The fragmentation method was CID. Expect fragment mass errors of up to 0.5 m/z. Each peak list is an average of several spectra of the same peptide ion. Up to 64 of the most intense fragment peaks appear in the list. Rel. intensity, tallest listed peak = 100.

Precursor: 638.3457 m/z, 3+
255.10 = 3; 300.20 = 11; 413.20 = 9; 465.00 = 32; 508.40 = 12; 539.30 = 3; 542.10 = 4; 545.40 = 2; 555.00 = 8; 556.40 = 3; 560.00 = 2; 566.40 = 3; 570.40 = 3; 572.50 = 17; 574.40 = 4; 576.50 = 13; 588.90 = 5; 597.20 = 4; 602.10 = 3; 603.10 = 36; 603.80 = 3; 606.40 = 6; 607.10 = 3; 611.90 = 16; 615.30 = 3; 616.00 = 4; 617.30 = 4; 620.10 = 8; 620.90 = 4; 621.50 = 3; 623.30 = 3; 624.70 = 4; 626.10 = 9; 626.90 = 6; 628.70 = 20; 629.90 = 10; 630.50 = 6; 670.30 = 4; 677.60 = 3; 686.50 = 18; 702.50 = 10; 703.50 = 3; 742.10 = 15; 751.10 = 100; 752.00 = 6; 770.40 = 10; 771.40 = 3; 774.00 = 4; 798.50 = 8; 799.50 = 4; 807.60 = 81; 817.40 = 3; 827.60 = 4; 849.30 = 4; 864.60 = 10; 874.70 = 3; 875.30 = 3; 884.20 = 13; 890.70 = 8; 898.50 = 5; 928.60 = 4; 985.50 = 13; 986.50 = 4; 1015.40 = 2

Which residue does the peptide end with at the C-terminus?
K (lysine).

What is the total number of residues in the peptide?
The peptide is 18 residues long.

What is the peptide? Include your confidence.
DALIEDLKSPEGASNLLK (prob. 99%)

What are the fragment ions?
{"300.20": "b3", "413.20": "b4", "465.00": "y9++", "508.40": "y10++", "556.40": "y5-H2O", "572.50": "y11++", "574.40": "y5", "576.50": "y16+++", "606.40": "b11++", "620.10": "y12-H2O++", "626.10": "b12-H2O++", "628.70": "y12++", "670.30": "b13++", "686.50": "y13++", "702.50": "y7", "703.50": "y7 iso1", "742.10": "y14-H2O++", "751.10": "y14++", "770.40": "b7", "771.40": "b7 iso1", "807.60": "y15++", "827.60": "b16++", "884.20": "b17++", "890.70": "y17-H2O++", "898.50": "b8", "928.60": "y9", "985.50": "b9", "986.50": "b9 iso1"}

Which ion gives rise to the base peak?
m/z 751.10 is y14++: the last 14 residues (EDLKSPEGASNLLK), charge 2+.

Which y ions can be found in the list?
y5, y7, y9, y10, y11, y12, y13, y14, y15 and y16.

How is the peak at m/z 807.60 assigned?
m/z 807.60, ion y15++, the last 15 residues (IEDLKSPEGASNLLK), charge 2+.